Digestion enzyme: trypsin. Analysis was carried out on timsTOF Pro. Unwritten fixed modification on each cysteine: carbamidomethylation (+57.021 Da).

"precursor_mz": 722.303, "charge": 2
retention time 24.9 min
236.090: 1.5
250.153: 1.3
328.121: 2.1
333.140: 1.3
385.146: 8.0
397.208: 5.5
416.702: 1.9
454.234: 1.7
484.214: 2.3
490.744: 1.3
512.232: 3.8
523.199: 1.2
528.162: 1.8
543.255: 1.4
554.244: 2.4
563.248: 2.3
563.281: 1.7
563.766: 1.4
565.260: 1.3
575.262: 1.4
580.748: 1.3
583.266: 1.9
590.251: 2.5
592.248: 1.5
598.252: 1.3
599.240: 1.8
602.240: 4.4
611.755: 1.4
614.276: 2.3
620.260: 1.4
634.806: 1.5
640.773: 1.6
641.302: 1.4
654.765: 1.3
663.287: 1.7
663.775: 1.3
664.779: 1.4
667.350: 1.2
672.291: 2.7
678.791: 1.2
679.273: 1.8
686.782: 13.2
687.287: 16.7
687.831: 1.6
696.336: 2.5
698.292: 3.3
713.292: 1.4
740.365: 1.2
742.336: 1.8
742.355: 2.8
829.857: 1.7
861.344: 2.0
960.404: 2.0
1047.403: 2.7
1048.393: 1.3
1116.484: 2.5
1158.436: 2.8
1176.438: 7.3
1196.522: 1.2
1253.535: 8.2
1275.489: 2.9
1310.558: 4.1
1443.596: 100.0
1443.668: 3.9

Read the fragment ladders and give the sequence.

Precursor record: m/z 722.303 | charge 2+ | neutral mass 1442.591 Da.

Stepping through the y ions from the C-terminus, beginning from water plus a proton (19.018):
y(n) 328.121: +309.103 = a gap of unknown composition
y(n) 385.146: +57.025 = G
y(n) 484.214: +99.068 = V
y(n) 599.240: +115.026 = D
y(n) 861.344: +262.104 = perhaps D + F (order unknown)
y(n) 1047.403: +186.059 = perhaps A + D, or E + G (order unknown)
y(n) 1176.438: +129.035 = E
y(n) 1275.489: +99.051 = V
From the end of the y ladder to the whole peptide (MH+): 168.11 = perhaps A + P (order unknown)

From a start of one proton (1.007), the b ions read from the N-terminal end:
b(n) 397.208: +396.201 = a gap of unknown composition
b(n) 454.234: +57.026 = G
b(n) 583.266: +129.032 = E
b(n) 698.292: +115.026 = D
b(n) 960.404: +262.112 = perhaps D + F, or V + Y (order unknown)
b(n) 1116.484: +156.080 = perhaps G + V (order unknown)
b(n) 1253.535: +137.051 = H
b(n) 1310.558: +57.023 = G
MH+ - H2O - last b ion: 115.03 = D

Given the precursor mass, the b ion at 698.292 and the y ion at 599.240 break bonds that are 147.07 apart: F

Partial sequence: <gap 168.11>VEGEDFDVGHGD.

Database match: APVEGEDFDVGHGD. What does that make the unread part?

168.11: AP, 168.090 by calculation
Total: 1442.595 Da calculated, 1442.591 Da from the precursor.

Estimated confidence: 99%
Peaks accounted for: {"y3": 328.12, "y4": 385.15, "y5": 484.21, "y6": 599.24, "y8": 861.34, "y10": 1047.40, "y11": 1176.44, "y12": 1275.49, "y13^2": 686.78, "b4": 397.21, "b5": 454.23, "b6": 583.27, "b7": 698.29, "b9": 960.40, "b11": 1116.48, "b12": 1253.54, "b13": 1310.56, "y11-18": 1158.44, "b3-18": 250.15, "b6-18": 565.26, "precursor-18^2": 713.29, "precursor": 1443.60, "internal PVEGE": 512.23, "y13^2 M+1": 687.29}